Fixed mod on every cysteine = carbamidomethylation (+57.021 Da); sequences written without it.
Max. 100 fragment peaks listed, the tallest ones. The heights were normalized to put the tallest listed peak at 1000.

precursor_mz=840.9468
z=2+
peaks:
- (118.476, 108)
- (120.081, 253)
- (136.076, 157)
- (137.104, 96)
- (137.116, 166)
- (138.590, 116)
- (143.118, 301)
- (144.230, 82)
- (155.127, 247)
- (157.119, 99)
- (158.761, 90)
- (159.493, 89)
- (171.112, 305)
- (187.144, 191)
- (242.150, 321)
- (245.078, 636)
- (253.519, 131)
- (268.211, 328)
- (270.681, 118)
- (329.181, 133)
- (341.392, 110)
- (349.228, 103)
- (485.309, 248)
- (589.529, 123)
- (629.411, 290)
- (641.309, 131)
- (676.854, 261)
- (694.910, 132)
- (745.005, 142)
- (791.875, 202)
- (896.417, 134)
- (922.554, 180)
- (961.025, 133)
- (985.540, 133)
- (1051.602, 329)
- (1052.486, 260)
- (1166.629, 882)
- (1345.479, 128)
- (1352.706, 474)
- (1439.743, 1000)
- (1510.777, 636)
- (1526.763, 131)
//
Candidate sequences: {"GLASWDEGHVLTFLK[Label:13C(6)15N(2)]": 0.99}
Modifications: a heavy SILAC label on K15 | Chemical formula: C72[13C]6H117N17[15N]2O22 | Intensity explained: 70% | Cleavages seen: 9 of 14 | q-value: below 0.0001 | Taxon: Homo sapiens | Residues the ladder does not order: G1-L2, G8-V10, L11-F13
Assignments: 1439.743 -> y12, 1166.629 -> y10, 245.078 -> DE internal, 1510.777 -> y13, 1352.706 -> y11, 1051.602 -> y9, 268.211 -> y2, 242.150 -> b3, 171.112 -> b2, 143.118 -> a2, 629.411 -> y5, 676.854 -> y11(2+), 1052.486 -> b10, 120.081 -> F immonium, 155.127 -> y1, 922.554 -> y8, 137.116 -> y1-H2O, 329.181 -> b4, 1526.763 -> b14

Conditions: The sample originates from Homo sapiens. Sample details: strain: Jurkat T cells with heavy-labelled Raji B cells; material: PD-1-OST affinity-purified complexes from cell lysate; extract: Strep-Tactin affinity purification. Enzyme: trypsin. MS/MS acquired on Orbitrap Fusion Lumos. The software merged each recognised isotope cluster into one peak at charge 1.